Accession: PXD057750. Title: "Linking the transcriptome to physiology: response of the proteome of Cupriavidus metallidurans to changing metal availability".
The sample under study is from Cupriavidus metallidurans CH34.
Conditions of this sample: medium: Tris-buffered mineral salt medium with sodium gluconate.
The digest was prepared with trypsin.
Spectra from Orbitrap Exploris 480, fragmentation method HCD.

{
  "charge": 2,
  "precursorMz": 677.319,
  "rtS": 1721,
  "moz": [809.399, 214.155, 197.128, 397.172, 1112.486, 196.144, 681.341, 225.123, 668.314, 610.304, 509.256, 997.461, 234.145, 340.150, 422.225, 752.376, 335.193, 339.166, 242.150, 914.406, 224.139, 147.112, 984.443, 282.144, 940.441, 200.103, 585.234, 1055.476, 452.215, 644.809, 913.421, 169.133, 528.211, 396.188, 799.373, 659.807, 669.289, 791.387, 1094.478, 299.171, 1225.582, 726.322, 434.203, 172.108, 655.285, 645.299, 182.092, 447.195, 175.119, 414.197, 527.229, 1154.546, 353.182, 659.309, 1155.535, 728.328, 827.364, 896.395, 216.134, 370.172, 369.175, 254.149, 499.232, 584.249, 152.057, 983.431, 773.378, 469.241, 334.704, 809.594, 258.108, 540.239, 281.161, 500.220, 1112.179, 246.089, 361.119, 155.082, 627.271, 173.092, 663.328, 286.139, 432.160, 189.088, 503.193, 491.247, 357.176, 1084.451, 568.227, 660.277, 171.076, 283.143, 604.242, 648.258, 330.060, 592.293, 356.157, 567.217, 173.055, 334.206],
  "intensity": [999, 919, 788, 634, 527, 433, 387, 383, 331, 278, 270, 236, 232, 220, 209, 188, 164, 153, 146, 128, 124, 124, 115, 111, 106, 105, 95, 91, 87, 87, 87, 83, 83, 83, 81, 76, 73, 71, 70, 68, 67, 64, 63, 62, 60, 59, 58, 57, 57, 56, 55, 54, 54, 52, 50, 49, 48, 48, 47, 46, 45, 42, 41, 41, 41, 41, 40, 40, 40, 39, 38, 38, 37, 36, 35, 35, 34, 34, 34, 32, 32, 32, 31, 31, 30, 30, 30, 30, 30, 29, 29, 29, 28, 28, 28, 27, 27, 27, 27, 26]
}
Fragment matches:
147.11	y1
234.15	y2
335.19	y3
422.23	y4
509.26	y5
610.30	y6
681.34	y7
752.38	y8
809.40	y9
940.44	y10
997.46	y11
499.23	y11 2+
1112.49	y12
1225.58	y13
242.15	b2
357.18	b3
414.20	b4
216.13	y2-H2O
491.25	y5-H2O
592.29	y6-H2O
663.33	y7-H2O
791.39	y9-H2O
1094.48	y12-H2O
224.14	b2-H2O
225.12	b2-NH3
339.17	b3-H2O
340.15	b3-NH3
396.19	b4-H2O
397.17	b4-NH3
527.23	b5-H2O
528.21	b5-NH3
584.25	b6-H2O
585.23	b6-NH3
655.29	b7-H2O
726.32	b8-H2O
827.36	b9-H2O
914.41	b10-H2O
214.16	a2
668.31	parent-H2O 2+
155.08	int AT-H2O
171.08	int TS-H2O
173.06	int DG
173.09	int AT
189.09	int TS
200.10	int GAA
246.09	int GMG
286.14	int IDG
361.12	int DGMG
Rank 1: QIDGMGAATSSTSK
Match confidence: firm
Other contenders: none found
Mods: none | Share of listed intensity explained: 68% | Bonds covered: 13 of 13 | Protein match: 2-methylaconitate cis-trans isomerase PrpF (Rmet_1584, Q1LN09) | Residues: 57-70 | Neutral mass: 1352.623 Da | Residues whose order the peaks leave open: none